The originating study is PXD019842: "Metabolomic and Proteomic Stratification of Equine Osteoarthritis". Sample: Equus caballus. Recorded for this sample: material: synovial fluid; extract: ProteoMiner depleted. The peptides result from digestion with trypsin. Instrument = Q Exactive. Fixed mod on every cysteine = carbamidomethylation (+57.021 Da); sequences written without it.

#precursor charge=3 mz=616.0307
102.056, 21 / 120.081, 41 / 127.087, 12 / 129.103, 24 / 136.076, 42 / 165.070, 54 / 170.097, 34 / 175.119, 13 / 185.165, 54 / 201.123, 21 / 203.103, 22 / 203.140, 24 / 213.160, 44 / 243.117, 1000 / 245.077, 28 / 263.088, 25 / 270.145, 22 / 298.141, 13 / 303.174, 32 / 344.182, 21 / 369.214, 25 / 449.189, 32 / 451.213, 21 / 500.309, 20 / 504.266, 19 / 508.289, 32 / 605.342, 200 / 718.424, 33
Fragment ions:
immonium E	102.056
immonium Y	136.076
y1	175.119
a2	185.165
b2	213.160
y5^2	303.174
b4-H2O	369.214
b5	500.309
y4	508.289
y5	605.342
y6	718.424
Peptide call: VLSSIVSSLELLPYGLR
Probability: 0.90
Calculated monoisotopic mass: 1845.0612 Da
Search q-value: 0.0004
Organism: Equus caballus
Order not fixed by the main ion series: V1-L2, S3-I5, V6-L11, Y14-L16